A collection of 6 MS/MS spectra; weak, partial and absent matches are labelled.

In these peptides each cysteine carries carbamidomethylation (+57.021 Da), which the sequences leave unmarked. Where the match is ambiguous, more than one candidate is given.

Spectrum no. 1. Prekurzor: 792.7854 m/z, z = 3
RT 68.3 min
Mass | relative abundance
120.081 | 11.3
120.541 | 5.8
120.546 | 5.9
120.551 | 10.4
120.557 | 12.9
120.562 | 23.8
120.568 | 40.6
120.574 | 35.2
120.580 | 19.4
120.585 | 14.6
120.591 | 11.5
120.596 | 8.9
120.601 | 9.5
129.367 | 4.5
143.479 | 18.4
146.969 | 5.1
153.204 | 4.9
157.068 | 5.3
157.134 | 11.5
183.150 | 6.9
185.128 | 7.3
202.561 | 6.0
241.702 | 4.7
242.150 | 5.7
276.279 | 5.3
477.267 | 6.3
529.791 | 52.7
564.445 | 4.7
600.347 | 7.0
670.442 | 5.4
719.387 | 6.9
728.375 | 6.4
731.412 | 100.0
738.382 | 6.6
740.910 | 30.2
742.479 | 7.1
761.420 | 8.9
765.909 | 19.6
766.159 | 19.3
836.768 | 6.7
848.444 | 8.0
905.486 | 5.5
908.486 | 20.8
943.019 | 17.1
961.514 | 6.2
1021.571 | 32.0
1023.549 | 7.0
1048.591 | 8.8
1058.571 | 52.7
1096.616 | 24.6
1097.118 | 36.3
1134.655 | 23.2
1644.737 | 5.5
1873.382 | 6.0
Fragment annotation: y4 (477.27), y6 +EI (719.39), y7 +E (848.44), y8 +L (961.51), y9 +P (1058.57), y9^2+ (529.79), y16^2+ (943.02), y19^2+ +PPL (1096.62), y19^3+ (731.41), b2 +AI (185.13), a2 (157.13), immonium F (120.08), y19^2+ isotope (1097.12)
Top candidate: AIPPLPQLDFLLPLEEIKSDK
Match confidence: highly likely

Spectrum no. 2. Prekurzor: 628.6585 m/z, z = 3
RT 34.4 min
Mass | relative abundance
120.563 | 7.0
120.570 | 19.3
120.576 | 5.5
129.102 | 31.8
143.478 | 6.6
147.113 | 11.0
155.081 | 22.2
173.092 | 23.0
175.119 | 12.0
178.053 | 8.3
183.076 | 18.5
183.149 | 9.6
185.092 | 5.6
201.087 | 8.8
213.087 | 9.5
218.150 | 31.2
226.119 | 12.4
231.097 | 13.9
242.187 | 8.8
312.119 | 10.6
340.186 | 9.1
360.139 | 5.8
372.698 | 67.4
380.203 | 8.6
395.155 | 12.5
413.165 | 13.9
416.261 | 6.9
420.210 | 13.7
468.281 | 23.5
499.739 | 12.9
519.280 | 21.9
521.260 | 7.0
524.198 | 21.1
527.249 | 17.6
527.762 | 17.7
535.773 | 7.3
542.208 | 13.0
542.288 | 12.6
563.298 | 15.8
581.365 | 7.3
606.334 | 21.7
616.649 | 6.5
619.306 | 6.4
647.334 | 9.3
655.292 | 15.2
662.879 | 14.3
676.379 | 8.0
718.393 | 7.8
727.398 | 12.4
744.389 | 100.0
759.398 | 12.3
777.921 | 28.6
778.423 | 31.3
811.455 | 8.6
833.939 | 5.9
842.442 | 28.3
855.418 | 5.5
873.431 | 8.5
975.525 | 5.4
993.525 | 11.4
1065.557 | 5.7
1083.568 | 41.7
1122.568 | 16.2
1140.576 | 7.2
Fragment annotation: y1 +K (147.11), y2 +A (218.15), y4 +SD (420.21), y5 +V (519.28), y6 +Q (647.33), y7 +P (744.39), y7^2+ (372.70), y8 +E (873.43), y10 +PI (1083.57), y10^2+ (542.29), y11^2+ +K (606.33), y12^2+ +I (662.88), y13^2+ +E (727.40), y14^2+ +T (777.92), y15^2+ +E (842.44), b2 +EA (201.09), b10 (1140.58), y1-H2O (129.10), y8-H2O (855.42), y10-H2O (1065.56), y13-H2O^2+ (718.39), b2-H2O (183.08), b3-H2O (312.12), b4-H2O (413.17), b5-H2O (542.21), b6-H2O (655.29), b9-H2O (993.53), b10-H2O (1122.57), a2 (173.09), internal ET-H2O (213.09), internal PQ (226.12), internal ET (231.10), internal IK (242.19), internal PIE (340.19), internal ETE (360.14), internal EIKP (468.28), internal PQVSD (527.25), y14^2+ isotope (778.42)
Top candidate: EAETEIKPIEPQVSDAK
Match confidence: almost certain

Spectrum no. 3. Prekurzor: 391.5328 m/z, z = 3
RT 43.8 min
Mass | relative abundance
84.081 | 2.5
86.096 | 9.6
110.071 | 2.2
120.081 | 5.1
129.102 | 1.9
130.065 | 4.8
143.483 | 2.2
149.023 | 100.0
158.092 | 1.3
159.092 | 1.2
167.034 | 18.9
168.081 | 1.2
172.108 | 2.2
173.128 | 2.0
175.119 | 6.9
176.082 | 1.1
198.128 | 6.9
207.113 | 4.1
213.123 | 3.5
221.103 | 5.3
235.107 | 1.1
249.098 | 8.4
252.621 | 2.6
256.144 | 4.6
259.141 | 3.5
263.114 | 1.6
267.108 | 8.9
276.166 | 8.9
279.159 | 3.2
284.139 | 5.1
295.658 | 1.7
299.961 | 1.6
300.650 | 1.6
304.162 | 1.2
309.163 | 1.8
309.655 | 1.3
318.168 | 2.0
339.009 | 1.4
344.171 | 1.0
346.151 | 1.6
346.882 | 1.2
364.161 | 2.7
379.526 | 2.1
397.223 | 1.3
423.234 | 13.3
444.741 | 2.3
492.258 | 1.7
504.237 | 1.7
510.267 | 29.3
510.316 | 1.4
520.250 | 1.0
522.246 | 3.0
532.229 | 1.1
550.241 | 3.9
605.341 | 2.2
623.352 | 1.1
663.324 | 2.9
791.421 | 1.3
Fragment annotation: y1 +R (175.12), y2 +T (276.17), y3 +F (423.23), y4 +S (510.27), y5 +L (623.35), b2 +EH (267.11), b3 +P (364.16), b4 +W (550.24), b5 +L (663.32), y1-NH3 (158.09), y2-NH3 (259.14), y4-H2O (492.26), y5-H2O (605.34), y6-H2O (791.42), y7-H2O^2+ (444.74), b2-H2O (249.10), b3-H2O (346.15), b4-H2O (532.23), a4 (522.25), internal PWL (397.22), immonium L/I (86.10), immonium H (110.07), immonium F (120.08), immonium W (159.09)
Top candidate: EHPWLSFTR
Match confidence: almost certain

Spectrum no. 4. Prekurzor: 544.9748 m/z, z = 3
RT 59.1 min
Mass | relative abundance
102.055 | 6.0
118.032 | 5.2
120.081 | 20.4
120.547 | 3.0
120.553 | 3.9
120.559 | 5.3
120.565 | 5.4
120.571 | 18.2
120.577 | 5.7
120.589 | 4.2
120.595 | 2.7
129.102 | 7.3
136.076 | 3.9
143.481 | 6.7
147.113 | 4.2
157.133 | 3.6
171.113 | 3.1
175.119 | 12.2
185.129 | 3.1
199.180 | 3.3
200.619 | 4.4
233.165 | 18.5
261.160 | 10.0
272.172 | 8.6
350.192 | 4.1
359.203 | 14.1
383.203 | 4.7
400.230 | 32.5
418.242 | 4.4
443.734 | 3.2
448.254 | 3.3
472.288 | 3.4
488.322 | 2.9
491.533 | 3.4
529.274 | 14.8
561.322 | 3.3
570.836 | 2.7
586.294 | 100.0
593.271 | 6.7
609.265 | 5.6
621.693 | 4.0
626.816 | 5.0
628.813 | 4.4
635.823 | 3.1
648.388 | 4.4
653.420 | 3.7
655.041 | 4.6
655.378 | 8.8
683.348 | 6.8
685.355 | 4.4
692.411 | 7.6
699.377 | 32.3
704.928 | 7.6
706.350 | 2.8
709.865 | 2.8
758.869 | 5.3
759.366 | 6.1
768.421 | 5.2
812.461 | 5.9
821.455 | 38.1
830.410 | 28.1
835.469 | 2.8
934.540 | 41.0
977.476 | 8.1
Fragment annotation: y1 +R (175.12), y3 +PQ (400.23), y3^2+ (200.62), y4 +E (529.27), y5 +G (586.29), y6 +L (699.38), y6^2+ (350.19), y7 +L (812.46), b4 (488.32), b6 +GF (692.41), b7 +E (821.46), b8 +L (934.54), y3-NH3 (383.20), internal LG (171.11), internal FL-CO (233.17), internal FL (261.16), immonium E (102.06), immonium F (120.08)
Top candidate: KFLVGFELLGEPQR
Match confidence: almost certain

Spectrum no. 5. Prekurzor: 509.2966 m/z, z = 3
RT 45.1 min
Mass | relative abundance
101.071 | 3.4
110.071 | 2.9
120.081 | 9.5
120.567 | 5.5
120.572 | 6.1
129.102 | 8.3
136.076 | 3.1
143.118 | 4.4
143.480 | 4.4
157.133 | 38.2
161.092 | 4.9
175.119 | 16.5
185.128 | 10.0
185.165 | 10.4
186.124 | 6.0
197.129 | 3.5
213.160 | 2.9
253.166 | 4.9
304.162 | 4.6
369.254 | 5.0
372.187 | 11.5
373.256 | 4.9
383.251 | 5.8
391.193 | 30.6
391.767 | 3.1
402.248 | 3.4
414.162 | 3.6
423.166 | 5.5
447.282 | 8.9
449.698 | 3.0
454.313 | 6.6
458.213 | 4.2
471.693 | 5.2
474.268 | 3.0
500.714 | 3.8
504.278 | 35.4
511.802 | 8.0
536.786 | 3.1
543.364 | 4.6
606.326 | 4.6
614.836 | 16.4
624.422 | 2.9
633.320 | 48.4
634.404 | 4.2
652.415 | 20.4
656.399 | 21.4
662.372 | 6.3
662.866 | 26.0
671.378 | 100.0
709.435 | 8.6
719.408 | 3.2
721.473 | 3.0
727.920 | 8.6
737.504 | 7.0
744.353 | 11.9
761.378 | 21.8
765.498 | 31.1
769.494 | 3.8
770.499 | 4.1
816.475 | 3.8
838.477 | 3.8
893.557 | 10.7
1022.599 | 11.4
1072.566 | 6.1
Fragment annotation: y1 +R (175.12), y2 +E (304.16), y3 +S (391.19), y4 +L (504.28), y5 +E (633.32), y6 +Q (761.38), y9 +PTL (1072.57), y9^2+ (536.79), y10^2+ +R (614.84), y11^2+ +L (671.38), y12^2+ +L (727.92), b2 +AL (185.13), b4 +LR (454.31), b6 +PT (652.42), b7 +L (765.50), b7^2+ (383.25), b8 +Q (893.56), b8^2+ (447.28), b9 +E (1022.60), b9^2+ (511.80), y6-NH3 (744.35), y6-H2O^2+ (372.19), y10-NH3^2+ (606.33), y11-H2O^2+ (662.37), y11-NH3^2+ (662.87), y12-NH3^2+ (719.41), b6-H2O (634.40), a2 (157.13), a6 (624.42), a7 (737.50), immonium Q (101.07)
Top candidate: ALLRPTLQELSER
Match confidence: almost certain

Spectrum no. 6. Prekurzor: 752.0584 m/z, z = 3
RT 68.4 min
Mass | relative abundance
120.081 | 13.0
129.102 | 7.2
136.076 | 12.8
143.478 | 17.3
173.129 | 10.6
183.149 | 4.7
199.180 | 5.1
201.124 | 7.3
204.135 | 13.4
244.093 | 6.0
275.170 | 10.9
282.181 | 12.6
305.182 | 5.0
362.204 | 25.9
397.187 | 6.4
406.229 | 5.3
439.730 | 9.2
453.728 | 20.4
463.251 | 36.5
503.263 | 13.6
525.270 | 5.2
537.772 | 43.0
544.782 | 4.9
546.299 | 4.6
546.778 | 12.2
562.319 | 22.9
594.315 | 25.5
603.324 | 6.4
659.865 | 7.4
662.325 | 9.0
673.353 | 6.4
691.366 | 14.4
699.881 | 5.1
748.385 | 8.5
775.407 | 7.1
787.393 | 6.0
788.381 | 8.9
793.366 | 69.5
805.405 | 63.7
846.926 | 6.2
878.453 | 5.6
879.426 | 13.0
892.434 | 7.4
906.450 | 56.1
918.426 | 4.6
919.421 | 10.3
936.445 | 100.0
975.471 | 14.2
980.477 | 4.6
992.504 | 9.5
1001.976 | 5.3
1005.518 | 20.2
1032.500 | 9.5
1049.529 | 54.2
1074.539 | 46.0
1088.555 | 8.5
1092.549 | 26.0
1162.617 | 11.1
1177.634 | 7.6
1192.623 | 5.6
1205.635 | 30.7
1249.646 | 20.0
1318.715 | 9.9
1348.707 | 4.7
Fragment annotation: no assignments
Top candidate: no peptide assigned

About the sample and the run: Protease used: trypsin. Spectra were acquired on Orbitrap Ascend.